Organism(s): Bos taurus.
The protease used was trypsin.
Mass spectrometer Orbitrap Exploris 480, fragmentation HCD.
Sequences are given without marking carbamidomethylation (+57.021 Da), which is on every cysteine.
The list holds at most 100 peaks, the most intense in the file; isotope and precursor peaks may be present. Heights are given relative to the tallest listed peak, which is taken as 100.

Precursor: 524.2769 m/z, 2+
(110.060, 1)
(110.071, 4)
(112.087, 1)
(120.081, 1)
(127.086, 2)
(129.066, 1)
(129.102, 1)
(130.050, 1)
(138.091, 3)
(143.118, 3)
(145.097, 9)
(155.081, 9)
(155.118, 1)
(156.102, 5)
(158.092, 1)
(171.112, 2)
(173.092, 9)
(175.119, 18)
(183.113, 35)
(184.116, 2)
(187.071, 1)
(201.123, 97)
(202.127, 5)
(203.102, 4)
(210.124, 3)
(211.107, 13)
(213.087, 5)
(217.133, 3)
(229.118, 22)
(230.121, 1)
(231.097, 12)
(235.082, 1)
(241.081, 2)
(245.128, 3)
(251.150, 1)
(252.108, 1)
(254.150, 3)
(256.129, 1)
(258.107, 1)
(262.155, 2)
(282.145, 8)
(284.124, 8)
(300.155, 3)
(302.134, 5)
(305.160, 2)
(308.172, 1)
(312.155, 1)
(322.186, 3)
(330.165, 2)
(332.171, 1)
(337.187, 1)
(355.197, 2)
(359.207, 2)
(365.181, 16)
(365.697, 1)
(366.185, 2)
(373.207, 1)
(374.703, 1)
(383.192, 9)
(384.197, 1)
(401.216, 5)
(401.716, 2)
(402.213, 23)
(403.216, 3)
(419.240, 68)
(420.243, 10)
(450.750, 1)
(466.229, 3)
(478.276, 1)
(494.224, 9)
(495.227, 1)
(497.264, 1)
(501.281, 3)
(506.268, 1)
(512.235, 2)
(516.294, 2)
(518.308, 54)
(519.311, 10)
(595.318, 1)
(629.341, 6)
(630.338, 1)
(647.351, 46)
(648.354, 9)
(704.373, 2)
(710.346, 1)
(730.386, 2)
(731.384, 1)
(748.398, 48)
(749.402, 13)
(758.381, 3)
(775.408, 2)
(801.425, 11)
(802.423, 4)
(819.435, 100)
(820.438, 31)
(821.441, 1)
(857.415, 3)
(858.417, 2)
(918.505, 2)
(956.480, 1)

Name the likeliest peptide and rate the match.
EVATEVPFR, probability 99%

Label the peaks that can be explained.
819.435 y7, 201.123 a2, 419.240 y3, 518.308 y4, 748.398 y6, 647.351 y5, 820.438 y7 M+1, 402.213 y3-17, 229.118 b2, 175.119 y1, 211.107 b2-18, 749.402 y6 M+1, 231.097 int(TE), 801.425 y7-18, 420.243 y3 M+1, 519.311 y4 M+1, 648.354 y5 M+1, 173.092 int(AT), 155.081 int(AT-18), 145.097 int(AT-28), 383.192 b4-18, 284.124 int(ATE-18), 282.145 b3-18, 629.341 y5-18, 202.127 a2 M+1, 302.134 int(ATE), 401.216 y7-18^2, 213.087 int(TE-18), 203.102 int(TE-28), 802.423 y7-18 M+1, 245.128 int(PF), 403.216 y3-17 M+1, 217.133 int(PF-28), 143.118 int(VA-28), 501.281 y4-17, 300.155 b3, 322.186 y2, 730.386 y6-18, 305.160 y2-17, 512.235 b5-18, 918.505 y8, 330.165 int(TEV), 171.112 int(VA), 401.716 y7-18^2 M+1, 112.087 R-17 immonium, 158.092 y1-17, 365.697 y6-18^2, 374.703 y6^2, 230.121 b2 M+1, 384.197 b4-18 M+1, 821.441 y7 M+2, 120.081 F immonium, 450.750 y8-18^2, 312.155 int(TEV-18), 731.384 y6-18 M+1